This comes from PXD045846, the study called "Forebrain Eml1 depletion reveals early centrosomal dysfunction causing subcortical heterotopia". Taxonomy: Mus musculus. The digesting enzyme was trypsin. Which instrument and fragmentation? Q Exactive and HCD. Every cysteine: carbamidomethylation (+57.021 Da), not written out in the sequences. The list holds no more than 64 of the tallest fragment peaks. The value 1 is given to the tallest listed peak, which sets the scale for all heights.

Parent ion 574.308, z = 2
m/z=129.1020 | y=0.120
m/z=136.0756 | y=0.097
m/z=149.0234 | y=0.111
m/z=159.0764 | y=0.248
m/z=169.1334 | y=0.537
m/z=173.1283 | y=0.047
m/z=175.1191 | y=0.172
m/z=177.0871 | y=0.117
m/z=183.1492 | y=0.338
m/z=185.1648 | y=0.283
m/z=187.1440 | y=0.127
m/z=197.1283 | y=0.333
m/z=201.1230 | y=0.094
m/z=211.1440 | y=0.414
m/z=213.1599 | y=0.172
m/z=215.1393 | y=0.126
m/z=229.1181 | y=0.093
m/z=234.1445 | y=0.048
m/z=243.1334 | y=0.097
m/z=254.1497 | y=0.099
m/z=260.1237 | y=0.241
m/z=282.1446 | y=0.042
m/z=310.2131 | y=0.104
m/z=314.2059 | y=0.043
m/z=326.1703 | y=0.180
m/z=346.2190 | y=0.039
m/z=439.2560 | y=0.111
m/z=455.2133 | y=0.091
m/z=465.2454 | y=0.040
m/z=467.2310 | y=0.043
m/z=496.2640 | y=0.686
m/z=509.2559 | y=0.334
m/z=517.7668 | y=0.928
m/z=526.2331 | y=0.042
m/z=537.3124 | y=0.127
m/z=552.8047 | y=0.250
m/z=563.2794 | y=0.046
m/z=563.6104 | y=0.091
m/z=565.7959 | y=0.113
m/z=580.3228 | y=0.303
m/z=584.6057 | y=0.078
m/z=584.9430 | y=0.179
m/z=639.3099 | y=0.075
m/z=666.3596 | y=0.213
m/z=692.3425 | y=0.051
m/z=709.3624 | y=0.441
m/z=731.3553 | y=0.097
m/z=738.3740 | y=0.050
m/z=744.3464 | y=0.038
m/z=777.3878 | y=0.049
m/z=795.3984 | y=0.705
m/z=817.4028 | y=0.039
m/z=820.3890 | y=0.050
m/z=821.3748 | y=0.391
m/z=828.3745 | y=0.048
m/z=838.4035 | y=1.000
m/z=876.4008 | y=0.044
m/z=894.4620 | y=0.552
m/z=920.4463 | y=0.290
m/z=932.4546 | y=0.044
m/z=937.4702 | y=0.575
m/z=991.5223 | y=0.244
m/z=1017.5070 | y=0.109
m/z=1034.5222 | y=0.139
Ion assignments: 175.1191: y1 +R, 346.2190: y2 +K(carb), 580.3228: y4 +AY, 709.3624: y5 +E, 838.4035: y6 +E, 937.4702: y7 +V, 1034.5222: y8 +P, 517.7668: y8^2, 211.1440: b2 +LP, 310.2131: b3 +V, 439.2560: b4 +E, 692.3425: y5-NH3, 820.3890: y6-H2O, 821.3748: y6-NH3, 920.4463: y7-NH3, 1017.5070: y8-NH3, 509.2559: y8-NH3^2, 183.1492: a2, 565.7959: precursor-NH3^2, 169.1334: internal PV-CO, 197.1283: internal PV, 201.1230: internal VE-CO, 229.1181: internal VE, 326.1703: internal PVE, 455.2133: internal PVEE, 136.0756: imm. Y
Top candidate: LPVEEAYK(carb)R [high, 90%]
Calculated monoisotopic mass: 1146.6033 Da; Explained intensity: 56%; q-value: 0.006; Protein match: Desmoplakin (Dsp, E9Q557); Location: 2322-2330; Taxon: Mus musculus; Order taken from the database: A6-Y7